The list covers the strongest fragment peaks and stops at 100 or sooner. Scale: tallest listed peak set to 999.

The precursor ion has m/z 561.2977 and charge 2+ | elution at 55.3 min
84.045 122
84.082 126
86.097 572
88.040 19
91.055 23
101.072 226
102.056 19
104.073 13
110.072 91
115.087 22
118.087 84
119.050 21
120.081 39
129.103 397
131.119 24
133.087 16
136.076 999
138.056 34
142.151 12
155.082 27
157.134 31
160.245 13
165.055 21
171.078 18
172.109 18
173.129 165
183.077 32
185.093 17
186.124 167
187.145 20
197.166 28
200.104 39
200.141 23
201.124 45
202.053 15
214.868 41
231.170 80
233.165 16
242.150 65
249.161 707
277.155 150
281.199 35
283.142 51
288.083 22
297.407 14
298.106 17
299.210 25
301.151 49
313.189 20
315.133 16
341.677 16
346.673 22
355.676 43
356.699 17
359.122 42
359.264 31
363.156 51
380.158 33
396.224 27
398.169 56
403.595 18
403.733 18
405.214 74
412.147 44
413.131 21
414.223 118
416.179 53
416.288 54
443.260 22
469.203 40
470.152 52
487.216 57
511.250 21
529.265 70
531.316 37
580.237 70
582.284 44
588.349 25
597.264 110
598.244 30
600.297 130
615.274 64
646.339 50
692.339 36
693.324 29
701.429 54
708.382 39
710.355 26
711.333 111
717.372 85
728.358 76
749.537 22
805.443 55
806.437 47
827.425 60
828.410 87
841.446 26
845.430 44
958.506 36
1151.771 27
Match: YLQADDGKIV
Match probability: 99%
Mods: none; Calculated mass: 1120.5764 Da; Intensity explained: 59%; Backbone bonds with an ion: 9 of 9; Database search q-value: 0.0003; Source protein: Transmembrane protein 59 (TMEM59, Q9BXS4); Protein's organism: Homo sapiens; Residues whose order the peaks leave open: none
Ion assignments: Q-NH3 immonium (84.045); K-NH3 immonium (84.082); L/I immonium (86.097); D immonium (88.040); Q immonium (101.072); y1 (118.087); Y immonium (136.076); int. QA-CO (172.109); int. GK (186.124); int. QA (200.104); y2 (231.170); int. LQ (242.150); a2 (249.161); b2 (277.155); int. DDG (288.083); int. GKI (299.210); int. DGK (301.151); int. LQA (313.189); int. QAD (315.133); int. ADDG (359.122); y3 (359.264); b3 (405.214); y8-H2O++ (414.223); int. DDGK (416.179); y4 (416.288); y5 (531.316); y6 (646.339); y7 (717.372); y8-H2O (827.425); y8-NH3 (828.410); y8 (845.430); y9 (958.506)

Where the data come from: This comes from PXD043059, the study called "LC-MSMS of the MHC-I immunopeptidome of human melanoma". The sample analysed here came from Homo sapiens. Conditions of this sample: extract: MHC class I immunoprecipitated peptides. There was no protease digestion in this experiment. Instrument for these spectra: orbitrap.